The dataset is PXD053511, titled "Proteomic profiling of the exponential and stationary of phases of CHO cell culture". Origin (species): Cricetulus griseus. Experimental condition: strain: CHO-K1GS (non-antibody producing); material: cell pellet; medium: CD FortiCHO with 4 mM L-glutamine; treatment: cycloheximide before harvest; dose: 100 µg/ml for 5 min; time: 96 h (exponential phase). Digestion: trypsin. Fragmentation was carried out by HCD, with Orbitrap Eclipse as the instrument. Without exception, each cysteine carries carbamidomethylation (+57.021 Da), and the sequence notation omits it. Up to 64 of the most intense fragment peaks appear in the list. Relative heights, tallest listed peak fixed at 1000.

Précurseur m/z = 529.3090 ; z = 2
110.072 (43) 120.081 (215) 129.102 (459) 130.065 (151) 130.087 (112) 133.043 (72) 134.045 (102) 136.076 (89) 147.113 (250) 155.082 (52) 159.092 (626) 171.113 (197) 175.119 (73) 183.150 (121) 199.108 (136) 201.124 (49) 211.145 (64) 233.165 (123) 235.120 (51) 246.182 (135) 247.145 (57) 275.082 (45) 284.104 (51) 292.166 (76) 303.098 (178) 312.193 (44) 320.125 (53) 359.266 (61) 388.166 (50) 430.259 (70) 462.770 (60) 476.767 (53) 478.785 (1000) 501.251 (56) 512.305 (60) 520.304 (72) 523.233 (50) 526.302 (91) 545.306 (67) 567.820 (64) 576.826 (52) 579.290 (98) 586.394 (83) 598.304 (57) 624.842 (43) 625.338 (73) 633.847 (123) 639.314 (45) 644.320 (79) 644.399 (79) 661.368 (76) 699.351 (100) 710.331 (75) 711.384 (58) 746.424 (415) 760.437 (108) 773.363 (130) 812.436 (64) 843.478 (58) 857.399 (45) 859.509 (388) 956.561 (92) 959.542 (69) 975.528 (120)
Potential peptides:
#1 TPLCNILVK - 99%
Mods: only the fixed ones
Molecular formula: C47H84N12O13S
Theoretical neutral mass: 1056.6002 Da
Mass error: +3.1 ppm
Matched intensity: 53%
Cleavages seen: 7 of 8
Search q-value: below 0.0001
Measured neutral mass: 1056.603 Da
Assignments: 129.102 y1-H2O; 130.087 y1-NH3; 133.043 imm(C(cam)); 147.113 y1; 171.113 a2; 183.150 internal PL-CO; 199.108 b2; 211.145 internal PL; 246.182 y2; 275.082 internal CN; 312.193 b3; 359.266 y3; 388.166 internal LCN; 430.259 y7++; 478.785 y8++; 501.251 internal LCNI; 520.304 precursor-H2O++; 586.394 y5; 598.304 internal PLCNI; 699.351 b6; 711.384 internal PLCNIL; 746.424 y6; 812.436 b7; 859.509 y7; 956.561 y8